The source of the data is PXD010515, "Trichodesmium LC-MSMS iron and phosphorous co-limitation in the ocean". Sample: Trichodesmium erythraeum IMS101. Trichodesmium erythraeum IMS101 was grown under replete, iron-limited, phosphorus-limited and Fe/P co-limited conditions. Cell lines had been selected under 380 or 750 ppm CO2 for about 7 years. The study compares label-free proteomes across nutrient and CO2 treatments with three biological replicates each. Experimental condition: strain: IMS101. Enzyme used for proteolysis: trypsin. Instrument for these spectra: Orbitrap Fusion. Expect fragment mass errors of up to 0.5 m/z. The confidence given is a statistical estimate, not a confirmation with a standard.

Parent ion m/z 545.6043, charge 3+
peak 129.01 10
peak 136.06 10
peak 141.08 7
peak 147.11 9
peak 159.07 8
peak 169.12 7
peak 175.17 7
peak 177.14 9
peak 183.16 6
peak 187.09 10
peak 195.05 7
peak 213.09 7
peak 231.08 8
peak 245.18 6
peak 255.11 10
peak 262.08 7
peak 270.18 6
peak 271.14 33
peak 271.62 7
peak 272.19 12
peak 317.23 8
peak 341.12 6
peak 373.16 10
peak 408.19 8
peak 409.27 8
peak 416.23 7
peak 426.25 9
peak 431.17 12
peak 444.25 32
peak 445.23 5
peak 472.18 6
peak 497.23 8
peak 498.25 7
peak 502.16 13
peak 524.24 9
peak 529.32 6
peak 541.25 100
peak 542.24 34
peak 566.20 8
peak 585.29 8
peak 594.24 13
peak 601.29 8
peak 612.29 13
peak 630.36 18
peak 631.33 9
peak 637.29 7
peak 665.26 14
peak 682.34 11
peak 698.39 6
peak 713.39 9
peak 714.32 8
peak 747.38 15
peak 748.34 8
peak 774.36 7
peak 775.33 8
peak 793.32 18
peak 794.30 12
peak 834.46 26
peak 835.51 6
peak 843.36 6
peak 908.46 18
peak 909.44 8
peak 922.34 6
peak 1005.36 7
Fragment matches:
175.17	y1 +R
373.16	y3 +TP
187.09	y3++
444.25	y4 +A
541.25	y5 +P
271.14	y5++
612.29	y6 +A
713.39	y7 +T
408.19	b3 +YPF
594.24	b4 +W
665.26	b5 +A
793.32	b6 +Q
922.34	b7 +E
682.34	b12++
255.11	y2-NH3
426.25	y4-H2O
524.24	y5-NH3
775.33	b6-H2O
1005.36	b8-H2O
566.20	a4
637.29	a5
136.06	Y immonium
159.07	W immonium
445.23	y4 isotope
542.24	y5 isotope
794.30	b6 isotope
Hits: {"YPFWAQETAPATPR": 0.99}
Matched intensity: 55%; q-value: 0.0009; Protein match: Cytochrome f (petA, Q114L7); Taxon: Trichodesmium erythraeum